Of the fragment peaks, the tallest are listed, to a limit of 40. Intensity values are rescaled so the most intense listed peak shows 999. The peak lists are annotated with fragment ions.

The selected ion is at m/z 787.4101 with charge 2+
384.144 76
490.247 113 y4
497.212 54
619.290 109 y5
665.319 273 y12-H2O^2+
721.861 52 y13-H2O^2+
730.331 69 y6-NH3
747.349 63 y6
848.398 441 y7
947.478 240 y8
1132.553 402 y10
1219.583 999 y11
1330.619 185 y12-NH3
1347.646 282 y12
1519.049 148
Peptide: LLQSGQVTQEDIDK
How sure: 99%
Not ruled out: none found
PTMs: none | Molecular formula: C66H112N18O26 | Intensity explained: 92% | Bonds covered: 8 of 13 | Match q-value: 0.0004 | Measured neutral mass: 1572.806 Da | Residues the ladder does not order: G5-Q6, D11-K14

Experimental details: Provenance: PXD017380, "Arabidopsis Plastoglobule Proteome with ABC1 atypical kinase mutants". Species: Arabidopsis thaliana. Peptides were generated by digestion with trypsin. Note that the instrument was Q Exactive.